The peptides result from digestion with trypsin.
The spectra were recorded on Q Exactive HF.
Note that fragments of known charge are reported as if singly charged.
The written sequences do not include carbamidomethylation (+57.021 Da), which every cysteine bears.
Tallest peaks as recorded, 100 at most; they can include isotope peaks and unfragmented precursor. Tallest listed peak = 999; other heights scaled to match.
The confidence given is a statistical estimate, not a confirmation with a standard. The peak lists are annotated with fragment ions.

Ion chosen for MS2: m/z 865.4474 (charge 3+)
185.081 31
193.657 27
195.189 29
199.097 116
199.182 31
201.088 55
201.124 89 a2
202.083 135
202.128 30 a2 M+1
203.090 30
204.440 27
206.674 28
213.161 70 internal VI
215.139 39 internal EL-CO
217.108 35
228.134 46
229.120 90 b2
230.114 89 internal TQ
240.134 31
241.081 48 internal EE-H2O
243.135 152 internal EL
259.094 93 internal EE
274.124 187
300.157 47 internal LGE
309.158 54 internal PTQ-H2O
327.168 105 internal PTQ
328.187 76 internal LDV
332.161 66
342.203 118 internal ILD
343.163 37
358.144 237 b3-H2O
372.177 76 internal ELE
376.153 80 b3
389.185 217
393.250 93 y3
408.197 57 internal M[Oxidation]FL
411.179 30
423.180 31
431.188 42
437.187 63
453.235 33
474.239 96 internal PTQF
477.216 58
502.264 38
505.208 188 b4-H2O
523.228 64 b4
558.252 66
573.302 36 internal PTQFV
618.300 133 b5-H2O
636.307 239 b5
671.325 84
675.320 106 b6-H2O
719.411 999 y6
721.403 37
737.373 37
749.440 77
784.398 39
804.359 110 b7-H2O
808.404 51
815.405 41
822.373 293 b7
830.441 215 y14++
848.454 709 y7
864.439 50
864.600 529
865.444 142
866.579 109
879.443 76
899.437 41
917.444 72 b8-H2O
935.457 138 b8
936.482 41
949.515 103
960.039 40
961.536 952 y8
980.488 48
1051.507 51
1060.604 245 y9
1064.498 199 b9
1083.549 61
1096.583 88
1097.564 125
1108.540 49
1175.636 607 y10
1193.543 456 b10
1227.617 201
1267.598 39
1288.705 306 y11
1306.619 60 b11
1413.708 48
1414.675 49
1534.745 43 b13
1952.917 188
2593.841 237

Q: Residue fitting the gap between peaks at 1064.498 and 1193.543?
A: With a residue mass of 129.043, glutamate (E) matches the gap of 129.045.

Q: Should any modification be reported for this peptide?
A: Yes (oxidation on M3).

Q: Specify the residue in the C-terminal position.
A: K, lysine.

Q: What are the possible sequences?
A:
* EVM[Oxidation]FLGELEEILDVIEPTQFVK	high, 99%

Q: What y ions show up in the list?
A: y3, y6, y7, y8, y9, y10, y11 and y14.

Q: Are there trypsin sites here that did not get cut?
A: The peptide contains none.